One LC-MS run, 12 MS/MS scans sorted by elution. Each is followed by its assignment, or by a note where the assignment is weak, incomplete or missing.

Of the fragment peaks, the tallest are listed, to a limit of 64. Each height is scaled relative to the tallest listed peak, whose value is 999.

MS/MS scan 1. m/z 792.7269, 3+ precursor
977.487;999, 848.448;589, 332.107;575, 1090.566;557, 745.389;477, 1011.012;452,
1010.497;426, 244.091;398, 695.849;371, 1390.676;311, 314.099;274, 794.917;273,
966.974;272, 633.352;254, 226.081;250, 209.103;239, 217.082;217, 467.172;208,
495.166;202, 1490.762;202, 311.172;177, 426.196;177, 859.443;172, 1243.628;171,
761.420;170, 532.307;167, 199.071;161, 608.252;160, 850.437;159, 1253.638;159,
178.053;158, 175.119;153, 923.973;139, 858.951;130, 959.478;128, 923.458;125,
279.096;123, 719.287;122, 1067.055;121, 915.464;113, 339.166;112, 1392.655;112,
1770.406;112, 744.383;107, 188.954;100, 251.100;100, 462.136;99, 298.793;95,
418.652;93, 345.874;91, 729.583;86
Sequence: ENISSEQVVFN(-nh3)GEASKEEIKR [favoured]
Precursor neutral mass: 2375.159 Da
Identified fragments: 175.119 y1, 226.081 b2-H2O, 244.091 b2, 339.166 b3-H2O, 426.196 b4-H2O, 695.849 y12^2, 745.389 y13^2, 794.917 y14^2, 850.437 y15-NH3^2, 858.951 y15^2, 923.458 y16^2, 966.974 y17^2, 1010.497 y18^2, 1067.055 y19^2, 1243.628 y11, 1390.676 y12

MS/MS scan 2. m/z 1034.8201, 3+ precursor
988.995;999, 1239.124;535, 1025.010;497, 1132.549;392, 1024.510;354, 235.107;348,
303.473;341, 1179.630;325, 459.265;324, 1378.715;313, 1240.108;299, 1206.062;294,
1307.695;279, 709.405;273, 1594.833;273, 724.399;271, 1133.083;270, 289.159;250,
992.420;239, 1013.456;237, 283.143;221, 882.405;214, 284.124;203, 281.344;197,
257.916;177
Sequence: TASASC(cam)LM(ox)TDAPGEVSEAQLDELHLAVNR isolated at M+1 [probable]
Molecular formula: C127H209N37O49S2 | Bond coverage: 11 of 28 | Taxon: Bacillus atrophaeus | Precursor neutral mass: 3101.438 Da (M+1 peak) | Stretches of unproven order: T1-L7, T9-D10, P12-V15, S16-E17, L20-L23, H24-L25, A26-V27, N28-R29
Identified fragments: 284.124 int DAP, 289.159 y2, 459.265 y4, 709.405 y6, 988.995 y18^2, 1024.510 y19^2, 1025.010 y19^2+i, 1132.549 y21^2, 1179.630 y10, 1206.062 y22^2, 1307.695 y11, 1378.715 y12, 1594.833 y14

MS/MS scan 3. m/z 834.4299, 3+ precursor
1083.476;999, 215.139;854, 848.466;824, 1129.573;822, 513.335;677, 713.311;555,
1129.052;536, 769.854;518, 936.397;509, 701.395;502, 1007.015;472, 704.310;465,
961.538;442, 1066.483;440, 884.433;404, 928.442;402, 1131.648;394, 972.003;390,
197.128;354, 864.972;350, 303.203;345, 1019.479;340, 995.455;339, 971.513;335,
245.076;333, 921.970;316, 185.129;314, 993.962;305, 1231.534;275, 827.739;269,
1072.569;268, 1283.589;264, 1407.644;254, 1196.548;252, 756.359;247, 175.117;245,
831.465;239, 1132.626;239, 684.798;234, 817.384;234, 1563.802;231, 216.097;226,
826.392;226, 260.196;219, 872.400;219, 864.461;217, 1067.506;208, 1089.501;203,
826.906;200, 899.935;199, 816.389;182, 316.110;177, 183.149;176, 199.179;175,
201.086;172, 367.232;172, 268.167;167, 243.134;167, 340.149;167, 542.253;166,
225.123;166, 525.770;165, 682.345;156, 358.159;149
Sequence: ELDEAVDSRSEHGLLFGMPIGVK isolated at M+2 [secure]
Molecular formula: C109H175N29O36S | Bond coverage: 15 of 22 | Taxon: Bacillus atrophaeus | Precursor neutral mass: 2500.268 Da (M+2 peak) | Stretches of unproven order: E1-L2, S8-E11, P19-I20, G21-K23
Identified fragments: 201.086 int EA, 215.139 a2, 225.123 b2-H2O, 243.134 b2, 245.076 int DE, 303.203 y3, 316.110 int DEA, 340.149 b3-H2O, 358.159 b3, 367.232 int PIGV, 513.335 y5, 684.798 b12^2, 701.395 y7, 704.310 b13-H2O^2, 713.311 b13^2, 769.854 b14^2, 817.384 b15-H2O^2, 826.392 b15^2, 827.739 parent-H2O^3, 848.466 y8, 864.461 y16^2, 899.935 b16^2, 921.970 y17^2, 928.442 b17^2, 961.538 y9, 971.513 y18^2, 993.962 b18^2, 1007.015 y19^2, 1129.052 y21^2, 1131.648 y11, 1231.534 b11

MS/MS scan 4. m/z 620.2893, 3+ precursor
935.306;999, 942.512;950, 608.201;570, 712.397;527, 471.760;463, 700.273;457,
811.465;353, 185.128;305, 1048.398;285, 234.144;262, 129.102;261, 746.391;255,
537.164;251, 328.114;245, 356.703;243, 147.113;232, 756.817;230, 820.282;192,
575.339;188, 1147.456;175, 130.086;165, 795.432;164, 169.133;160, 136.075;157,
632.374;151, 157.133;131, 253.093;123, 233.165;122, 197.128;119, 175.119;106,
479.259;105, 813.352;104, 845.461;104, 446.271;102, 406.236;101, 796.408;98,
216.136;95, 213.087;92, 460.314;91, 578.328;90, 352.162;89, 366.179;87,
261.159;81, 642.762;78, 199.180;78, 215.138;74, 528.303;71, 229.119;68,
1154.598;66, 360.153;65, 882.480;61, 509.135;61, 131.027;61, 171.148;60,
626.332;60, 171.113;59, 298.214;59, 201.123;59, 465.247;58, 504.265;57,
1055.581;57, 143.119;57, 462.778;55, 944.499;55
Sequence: M(ox)YED(-h2o)APDDIVHDLLSK [uncertain]; or M(ox)YE(-h2o)DAPDDIVHDLLSK [uncertain]
Taxon: Bacillus atrophaeus | Precursor neutral mass: 1857.846 Da
Identified fragments for the leading candidate: 129.102 y1-H2O, 130.086 y1-NH3, 136.075 imm. Y, 147.113 y1, 201.123 int LS, 213.087 int PD, 216.136 y2-H2O, 229.119 int DI, 234.144 y2, 253.093 int HD, 328.114 int PDD, 352.162 int VHD, 356.703 y6^2, 366.179 int HDL, 406.236 y7^2, 460.314 y4, 462.778 y8^2, 465.247 int DIVH, 479.259 int HDLL, 537.164 b4, 575.339 y5, 608.201 b5, 626.332 y11^2, 642.762 b11^2, 700.273 b12^2, 712.397 y6, 756.817 b13^2, 811.465 y7, 813.352 b14^2, 820.282 b7, 935.306 b8, 1048.398 b9, 1147.456 b10, 1154.598 y10

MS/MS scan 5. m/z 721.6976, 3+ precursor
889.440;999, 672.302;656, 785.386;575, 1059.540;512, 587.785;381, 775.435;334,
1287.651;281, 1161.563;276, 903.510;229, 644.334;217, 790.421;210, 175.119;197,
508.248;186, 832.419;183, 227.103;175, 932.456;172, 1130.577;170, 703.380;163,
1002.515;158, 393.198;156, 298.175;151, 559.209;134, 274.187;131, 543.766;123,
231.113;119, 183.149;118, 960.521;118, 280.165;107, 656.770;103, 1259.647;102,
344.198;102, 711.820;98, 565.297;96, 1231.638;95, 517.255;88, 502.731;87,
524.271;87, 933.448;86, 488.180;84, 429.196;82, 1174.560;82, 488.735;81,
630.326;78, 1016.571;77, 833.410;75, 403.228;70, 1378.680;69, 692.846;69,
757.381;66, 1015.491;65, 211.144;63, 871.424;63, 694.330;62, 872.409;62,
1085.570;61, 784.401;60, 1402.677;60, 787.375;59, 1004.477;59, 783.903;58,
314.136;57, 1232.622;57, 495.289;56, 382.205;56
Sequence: M(ox)SGVD(-h2o)AIIFTAGIGENSVEVR [uncertain]; or M(ox)S(-h2o)GVDAIIFTAGIGENSVEVR [outside chance]
Taxon: Bacillus atrophaeus | Precursor neutral mass: 2162.071 Da
Identified fragments for the leading candidate: 175.119 y1, 274.187 y2, 403.228 y3, 488.180 b5, 559.209 b6, 672.302 b7, 703.380 y6, 785.386 b8, 832.419 y7, 871.424 y8-H2O, 872.409 y8-NH3, 889.440 y8, 932.456 b9, 1002.515 y9, 1015.491 b10-H2O, 1059.540 y10, 1130.577 y11, 1161.563 b12, 1231.638 y12, 1378.680 y13

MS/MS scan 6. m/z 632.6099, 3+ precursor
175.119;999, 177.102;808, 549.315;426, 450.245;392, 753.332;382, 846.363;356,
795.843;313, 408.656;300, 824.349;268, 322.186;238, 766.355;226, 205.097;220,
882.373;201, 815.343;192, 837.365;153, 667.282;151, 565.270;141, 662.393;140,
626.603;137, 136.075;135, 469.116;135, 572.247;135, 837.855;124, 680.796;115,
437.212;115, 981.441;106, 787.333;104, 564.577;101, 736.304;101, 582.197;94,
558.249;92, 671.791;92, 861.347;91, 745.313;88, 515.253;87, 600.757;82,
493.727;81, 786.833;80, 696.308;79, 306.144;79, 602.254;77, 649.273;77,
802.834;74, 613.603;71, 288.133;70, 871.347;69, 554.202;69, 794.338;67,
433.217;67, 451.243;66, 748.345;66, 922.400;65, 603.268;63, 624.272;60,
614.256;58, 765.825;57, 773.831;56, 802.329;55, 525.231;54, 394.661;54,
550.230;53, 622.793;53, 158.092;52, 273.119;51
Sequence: GFTTELEVVEGMQFDR with a calcium ion in place of two protons (+37.947 Da); the site is not settled [probable]
Taxon: Bacillus atrophaeus | Precursor neutral mass: 1894.808 Da
Identified fragments: 158.092 y1-NH3, 175.119 y1, 177.102 a2, 205.097 b2, 273.119 y2-NH3, 288.133 b3-H2O, 306.144 b3, 437.212 y3, 564.577 y14^3, 565.270 y4, 613.603 y15^3, 626.603 parent-H2O^3, 671.791 y11-H2O^2, 680.796 y11^2, 696.308 y5, 736.304 y6-NH3, 745.313 y12^2, 753.332 y6, 786.833 y13-H2O^2, 787.333 y13-NH3^2, 795.843 y13^2, 837.365 y14-H2O^2, 837.855 y14-NH3^2, 846.363 y14^2, 882.373 y7, 981.441 y8

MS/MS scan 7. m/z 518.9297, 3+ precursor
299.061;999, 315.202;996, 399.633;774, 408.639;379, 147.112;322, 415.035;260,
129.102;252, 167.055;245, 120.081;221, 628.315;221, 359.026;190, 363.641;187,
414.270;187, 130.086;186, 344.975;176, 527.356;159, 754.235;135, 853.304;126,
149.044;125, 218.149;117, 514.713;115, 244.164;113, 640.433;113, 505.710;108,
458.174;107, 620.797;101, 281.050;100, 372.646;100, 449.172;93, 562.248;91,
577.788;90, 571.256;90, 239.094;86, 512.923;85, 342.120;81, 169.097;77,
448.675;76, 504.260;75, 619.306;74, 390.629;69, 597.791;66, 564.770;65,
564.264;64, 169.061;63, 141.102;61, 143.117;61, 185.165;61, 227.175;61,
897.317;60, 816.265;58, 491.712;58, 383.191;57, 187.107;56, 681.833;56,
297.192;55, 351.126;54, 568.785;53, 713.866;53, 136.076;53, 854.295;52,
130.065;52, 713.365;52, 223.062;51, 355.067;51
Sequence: EGLTFDDVLLVPAK plus a calcium ion in place of two protons (+37.947 Da), site not determined [probable]
Taxon: Bacillus atrophaeus | Precursor neutral mass: 1553.767 Da
Identified fragments: 120.081 imm. F, 129.102 y1-H2O, 130.086 y1-NH3, 147.112 y1, 169.061 b2-H2O, 218.149 y2, 297.192 y3-H2O, 315.202 y3, 383.191 b4-H2O, 414.270 y4, 504.260 y9^2, 512.923 parent-H2O^3, 527.356 y5, 568.785 y10-H2O^2, 577.788 y10^2, 619.306 y11-H2O^2, 628.315 y11^2, 640.433 y6, 713.365 y13^2, 713.866 y13^2+i, 816.265 b7, 897.317 b8-H2O

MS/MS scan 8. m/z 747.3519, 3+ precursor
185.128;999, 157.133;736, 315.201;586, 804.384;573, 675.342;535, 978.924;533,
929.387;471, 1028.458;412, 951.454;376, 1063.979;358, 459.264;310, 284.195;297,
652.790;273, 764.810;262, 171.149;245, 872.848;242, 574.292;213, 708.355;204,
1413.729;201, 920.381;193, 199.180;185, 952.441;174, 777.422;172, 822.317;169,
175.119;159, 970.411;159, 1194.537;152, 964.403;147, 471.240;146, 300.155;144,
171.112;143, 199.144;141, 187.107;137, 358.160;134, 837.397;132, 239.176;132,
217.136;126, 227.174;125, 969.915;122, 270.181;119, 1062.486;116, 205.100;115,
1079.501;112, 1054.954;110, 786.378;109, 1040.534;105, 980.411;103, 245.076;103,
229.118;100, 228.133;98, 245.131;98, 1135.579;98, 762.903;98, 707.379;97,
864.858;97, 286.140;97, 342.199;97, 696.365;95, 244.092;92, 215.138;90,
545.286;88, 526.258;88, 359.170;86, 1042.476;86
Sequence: IAVVLTDYFEDVEYTEPAK with a potassium ion in place of a proton (+37.956 Da); the site is not settled [probable]
Taxon: Bacillus atrophaeus | Precursor neutral mass: 2239.034 Da
Identified fragments: 157.133 a2, 171.112 int AV, 171.149 int VV-CO, 185.128 b2, 199.144 int VV, 215.138 int LT, 229.118 int VE, 270.181 int AVV, 284.195 b3, 315.201 y3, 545.286 y5, 708.355 y6, 764.810 y12^2, 822.317 y13^2, 837.397 y7, 872.848 y14^2, 920.381 y15-H2O^2, 929.387 y15^2, 969.915 y16-H2O^2, 970.411 y16-NH3^2, 978.924 y16^2, 1028.458 y17^2, 1063.979 y18^2
Probable co-eluting peptide: ILDELSTC(cam)LDQFETDANVR, charge 3, m/z 747.02; its peaks: 175.119 y1, 227.174 b2, 342.199 b3, 459.264 y4, 471.240 b4, 574.292 y5, 675.342 y6, 804.384 y7, 951.454 y8, 1079.501 y9, 1194.537 y10

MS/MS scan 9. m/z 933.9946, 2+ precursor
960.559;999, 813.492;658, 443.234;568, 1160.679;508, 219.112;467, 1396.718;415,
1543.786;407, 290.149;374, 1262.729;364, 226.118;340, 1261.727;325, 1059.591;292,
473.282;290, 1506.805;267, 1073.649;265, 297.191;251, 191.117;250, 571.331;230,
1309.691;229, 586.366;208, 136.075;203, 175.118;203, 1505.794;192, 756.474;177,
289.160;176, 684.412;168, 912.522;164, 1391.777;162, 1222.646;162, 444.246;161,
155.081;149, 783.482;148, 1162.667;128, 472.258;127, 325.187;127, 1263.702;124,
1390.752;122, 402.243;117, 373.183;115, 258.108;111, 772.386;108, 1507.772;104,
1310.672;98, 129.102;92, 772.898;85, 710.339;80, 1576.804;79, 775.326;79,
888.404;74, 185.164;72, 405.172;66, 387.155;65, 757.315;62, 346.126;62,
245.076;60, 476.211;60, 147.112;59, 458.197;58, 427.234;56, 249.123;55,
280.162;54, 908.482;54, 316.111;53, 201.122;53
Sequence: AFAADETSIFGGIIALNR isolated at M+1 [secure]
Molecular formula: C84H132N22O26 | Bond coverage: 15 of 17 | Taxon: Bacillus atrophaeus | Precursor neutral mass: 1865.975 Da (M+1 peak) | Stretches of unproven order: A1-F2, G12-I13
Identified fragments: 175.118 y1, 191.117 a2, 201.122 int SI, 219.112 b2, 245.076 int DE, 258.108 int AAD, 289.160 y2, 290.149 b3, 316.111 int ADE, 346.126 int DET, 402.243 y3, 458.197 b5-H2O, 473.282 y4, 476.211 b5, 586.366 y5, 756.474 y7, 775.326 b8-H2O, 813.492 y8, 888.404 b9-H2O, 960.559 y9, 1073.649 y10, 1160.679 y11, 1261.727 y12, 1262.729 y12+i, 1390.752 y13, 1505.794 y14, 1506.805 y14+i

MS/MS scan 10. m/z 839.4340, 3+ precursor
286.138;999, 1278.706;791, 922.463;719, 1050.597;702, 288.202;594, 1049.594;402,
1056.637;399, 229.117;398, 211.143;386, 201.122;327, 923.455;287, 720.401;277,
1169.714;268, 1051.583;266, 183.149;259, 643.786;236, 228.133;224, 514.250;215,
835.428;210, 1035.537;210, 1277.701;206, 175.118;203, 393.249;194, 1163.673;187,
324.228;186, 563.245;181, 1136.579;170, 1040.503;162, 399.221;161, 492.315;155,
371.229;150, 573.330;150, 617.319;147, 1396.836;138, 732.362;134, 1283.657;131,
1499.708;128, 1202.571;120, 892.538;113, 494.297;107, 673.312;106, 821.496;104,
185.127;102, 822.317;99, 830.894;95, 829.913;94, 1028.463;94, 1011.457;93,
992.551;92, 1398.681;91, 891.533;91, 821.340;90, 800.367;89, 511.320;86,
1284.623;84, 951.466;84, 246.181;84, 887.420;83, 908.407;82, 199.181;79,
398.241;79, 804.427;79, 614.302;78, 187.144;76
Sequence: IPIISAVGHETDFTISDFVADIR [probable]
Molecular formula: C114H178N28O36 | Bond coverage: 14 of 22 | Taxon: Bacillus atrophaeus | Precursor neutral mass: 2515.280 Da | Stretches of unproven order: I1-P2, S5-E10, V19-D21
Identified fragments: 175.118 y1, 183.149 a2, 211.143 b2, 228.133 int AVG, 286.138 int VAD, 288.202 y2, 324.228 b3, 371.229 int ISAV, 399.221 int VADI, 573.330 y5, 617.319 b12^2, 720.401 y6, 732.362 b14-H2O^2, 835.428 y7, 922.463 y8, 1035.537 y9, 1040.503 y19^2, 1136.579 y10, 1283.657 y11, 1398.681 y12, 1499.708 y13

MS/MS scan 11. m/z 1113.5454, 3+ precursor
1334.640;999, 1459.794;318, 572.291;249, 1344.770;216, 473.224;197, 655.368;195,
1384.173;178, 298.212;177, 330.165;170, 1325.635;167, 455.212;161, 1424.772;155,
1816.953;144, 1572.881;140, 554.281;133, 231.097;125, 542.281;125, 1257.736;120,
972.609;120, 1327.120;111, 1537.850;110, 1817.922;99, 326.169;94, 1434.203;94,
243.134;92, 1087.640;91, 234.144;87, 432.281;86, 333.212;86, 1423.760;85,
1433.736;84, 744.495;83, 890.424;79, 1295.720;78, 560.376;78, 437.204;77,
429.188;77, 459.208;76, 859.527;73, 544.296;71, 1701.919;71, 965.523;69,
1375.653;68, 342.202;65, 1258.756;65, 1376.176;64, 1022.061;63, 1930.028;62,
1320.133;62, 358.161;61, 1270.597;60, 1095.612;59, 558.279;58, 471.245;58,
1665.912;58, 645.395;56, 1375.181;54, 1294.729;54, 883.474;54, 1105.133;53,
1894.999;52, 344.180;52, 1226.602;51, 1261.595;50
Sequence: EITEVVPGSVSAEVISLNAEEMIEEGKELAK and a calcium ion in place of two protons (+37.947 Da), position not fixed by the fragments [uncertain]
Precursor neutral mass: 3337.614 Da
Identified fragments: 243.134 b2, 326.169 b3-H2O, 330.165 int TEV, 344.180 b3, 455.212 b4-H2O, 473.224 b4, 544.296 a5, 554.281 b5-H2O, 572.291 b5, 645.395 y6, 1325.635 y25-H2O^2, 1334.640 y25^2, 1375.653 y26-NH3^2, 1384.173 y26^2

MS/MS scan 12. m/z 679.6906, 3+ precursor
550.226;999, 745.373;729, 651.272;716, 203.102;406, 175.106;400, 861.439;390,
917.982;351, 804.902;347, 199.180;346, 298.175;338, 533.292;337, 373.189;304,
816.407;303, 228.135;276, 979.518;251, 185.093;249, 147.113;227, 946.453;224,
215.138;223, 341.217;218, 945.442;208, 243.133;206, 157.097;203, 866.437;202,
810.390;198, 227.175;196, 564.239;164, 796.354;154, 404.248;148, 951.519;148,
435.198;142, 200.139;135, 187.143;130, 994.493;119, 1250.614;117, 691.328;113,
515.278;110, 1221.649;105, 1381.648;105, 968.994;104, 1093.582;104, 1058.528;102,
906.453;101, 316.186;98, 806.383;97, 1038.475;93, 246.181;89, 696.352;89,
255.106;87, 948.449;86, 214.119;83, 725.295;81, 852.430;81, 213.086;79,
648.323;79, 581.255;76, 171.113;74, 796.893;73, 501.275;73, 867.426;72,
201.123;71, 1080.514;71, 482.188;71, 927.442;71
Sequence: no reliable match
Precursor neutral mass: 2036.050 Da

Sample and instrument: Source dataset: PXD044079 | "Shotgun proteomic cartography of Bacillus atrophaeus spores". The sample analysed here came from Bacillus atrophaeus ATCC 9372. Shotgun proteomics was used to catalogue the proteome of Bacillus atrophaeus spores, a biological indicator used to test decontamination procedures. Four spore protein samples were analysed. Sample details: strain: ATCC 9372; material: spores; extract: SDS-PAGE single band, trypsin digest. Protease used: trypsin. Acquisition was done on Q Exactive HF.